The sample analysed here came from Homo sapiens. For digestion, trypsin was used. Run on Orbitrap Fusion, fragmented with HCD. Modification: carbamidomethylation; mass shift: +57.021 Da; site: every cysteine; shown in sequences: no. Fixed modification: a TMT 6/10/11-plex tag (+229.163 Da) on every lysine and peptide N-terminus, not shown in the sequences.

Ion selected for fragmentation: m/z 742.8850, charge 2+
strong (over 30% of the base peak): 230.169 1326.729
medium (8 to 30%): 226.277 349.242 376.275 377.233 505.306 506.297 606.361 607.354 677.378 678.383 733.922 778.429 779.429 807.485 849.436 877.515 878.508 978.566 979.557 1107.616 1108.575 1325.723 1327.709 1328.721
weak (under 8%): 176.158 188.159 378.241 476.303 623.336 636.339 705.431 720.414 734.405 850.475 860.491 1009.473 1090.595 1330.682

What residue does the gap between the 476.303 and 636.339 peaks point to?
Gap of 160.036 observed, consistent with residue mass 160.031 for cysteine (C) with carbamidomethylation.

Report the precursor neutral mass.
With 1.00728 as the proton mass, (m/z − 1.00728) × 2 = 1483.755 Da.

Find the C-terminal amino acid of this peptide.
Lysine, written K.

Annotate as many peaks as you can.
376.275 is y1 +K | 623.336 is y3 +CS | 849.436 is y5 +PE | 1009.473 is y6 +C | 377.233 is b1 +F | 476.303 is b2 +V | 636.339 is b3 +C | 349.242 is a1 | 230.169 is tag ion

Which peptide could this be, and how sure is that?
FVCPECSK
Assignment confidence: very high, 98%

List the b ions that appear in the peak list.
b1, b2 and b3.

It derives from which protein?
Transcription factor Sp3 (SP3, Q02447), residues 681 to 688.

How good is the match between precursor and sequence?
Expected m/z 742.8857; deviation -1.0 ppm.

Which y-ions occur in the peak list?
y1, y3, y5 and y6.